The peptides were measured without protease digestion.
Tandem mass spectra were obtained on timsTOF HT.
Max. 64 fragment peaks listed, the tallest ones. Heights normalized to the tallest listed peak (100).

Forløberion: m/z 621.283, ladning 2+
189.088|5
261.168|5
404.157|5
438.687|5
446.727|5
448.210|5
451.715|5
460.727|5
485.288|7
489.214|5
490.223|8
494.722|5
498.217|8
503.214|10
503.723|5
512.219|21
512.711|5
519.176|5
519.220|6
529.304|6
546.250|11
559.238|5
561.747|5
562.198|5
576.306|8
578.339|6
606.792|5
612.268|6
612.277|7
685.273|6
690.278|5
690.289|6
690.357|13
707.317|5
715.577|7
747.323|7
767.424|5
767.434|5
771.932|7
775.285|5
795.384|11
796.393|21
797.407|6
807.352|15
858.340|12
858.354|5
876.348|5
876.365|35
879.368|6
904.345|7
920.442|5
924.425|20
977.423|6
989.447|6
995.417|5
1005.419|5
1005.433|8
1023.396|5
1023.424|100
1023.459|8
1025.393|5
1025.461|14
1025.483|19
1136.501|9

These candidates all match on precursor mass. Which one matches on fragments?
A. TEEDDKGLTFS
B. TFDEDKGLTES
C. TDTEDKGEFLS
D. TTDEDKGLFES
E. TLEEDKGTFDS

Pick C, TDTEDKGEFLS.

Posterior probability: 99%
Assigned peaks: 189.088 is a2 | 438.687 is b8^2+ | 503.214 is b9-18^2+ | 512.219 is b9^2+ | 561.747 is y10-18^2+ | 562.198 is b5 | 612.277 is p-18^2+ | 690.289 is b6 | 747.323 is b7 | 795.384 is y7 | 858.354 is b8-18 | 876.365 is b8 | 924.425 is y8 | 1005.419 is b9-18 | 1023.424 is b9 | 1025.483 is y9 | 1136.501 is b10